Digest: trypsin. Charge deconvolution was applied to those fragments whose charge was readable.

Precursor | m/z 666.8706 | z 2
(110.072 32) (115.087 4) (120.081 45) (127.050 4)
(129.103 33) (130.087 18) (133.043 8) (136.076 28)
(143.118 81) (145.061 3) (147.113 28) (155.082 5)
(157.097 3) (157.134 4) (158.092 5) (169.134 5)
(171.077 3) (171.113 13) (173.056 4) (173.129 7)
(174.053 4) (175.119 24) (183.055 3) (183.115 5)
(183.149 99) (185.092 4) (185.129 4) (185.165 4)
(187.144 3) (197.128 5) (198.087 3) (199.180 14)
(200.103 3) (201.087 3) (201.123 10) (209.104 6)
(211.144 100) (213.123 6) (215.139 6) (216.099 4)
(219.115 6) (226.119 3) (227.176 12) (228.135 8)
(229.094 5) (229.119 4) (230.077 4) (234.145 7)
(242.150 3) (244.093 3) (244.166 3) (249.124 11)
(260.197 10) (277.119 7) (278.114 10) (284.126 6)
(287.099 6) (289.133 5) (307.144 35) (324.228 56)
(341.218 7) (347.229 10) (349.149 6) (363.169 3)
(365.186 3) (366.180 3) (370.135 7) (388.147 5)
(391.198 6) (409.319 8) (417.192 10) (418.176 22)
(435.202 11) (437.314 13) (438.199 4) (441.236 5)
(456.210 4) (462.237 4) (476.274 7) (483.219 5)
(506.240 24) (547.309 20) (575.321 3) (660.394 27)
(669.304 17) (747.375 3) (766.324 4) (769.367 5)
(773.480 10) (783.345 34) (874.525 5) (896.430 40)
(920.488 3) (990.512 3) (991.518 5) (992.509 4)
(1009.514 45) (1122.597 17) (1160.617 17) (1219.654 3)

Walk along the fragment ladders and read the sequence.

Since the precursor at m/z 666.8706 has charge 2+, its neutral mass is 1331.727 Da.

Series: y; read from: C-terminus; start: water plus a proton (19.018):
y1 147.113: +128.095 = K
y2 307.144: +160.031 = C(+57.02)
y3 435.202: +128.058 = Q
y4 506.240: +71.038 = A
y5 669.304: +163.064 = Y
y6 783.345: +114.041 = N
y7 896.430: +113.085 = L/I
y8 1009.514: +113.084 = L/I
y9 1122.597: +113.083 = L/I
y10 1219.654: +97.057 = P
Last y -> MH+ (whole peptide): 113.08 = L/I

b ladder, read from the N-terminal end, beginning with a proton (1.007):
b2 211.144: +210.137 = a gap (could be L/I + P, in either order)
b3 324.228: +113.084 = L/I
b4 437.314: +113.086 = L/I

Answer: the peptide is LPILLNYAQC(cam)K, with calculated mass 1331.727 Da. The masses do not tell L from I, so that choice is not read from the ladders.

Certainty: confident, 99%
Peak assignments: 211.144 = b2; 183.149 = a2; 324.228 = b3; 1009.514 = y8; 896.430 = y7; 307.144 = y2; 783.345 = y6; 129.103 = y1-H2O; 136.076 = imm(Y); 147.113 = y1; 506.240 = y4; 418.176 = y3-NH3; 130.087 = y1-NH3; 669.304 = y5; 1122.597 = y9; 199.180 = int. IL-CO; 437.314 = b4; 227.176 = int. IL; 435.202 = y3; 417.192 = y3-H2O; 278.114 = int. NY; 133.043 = imm(C(cam)); 409.319 = a4; 228.135 = int. LN; 341.218 = int. LLN; 349.149 = int. NYA; 391.198 = int. LNY; 289.133 = y2-H2O; 766.324 = y6-NH3; 462.237 = int. LNYA; 1219.654 = y10; 200.103 = int. AQ; 363.169 = int. YAQ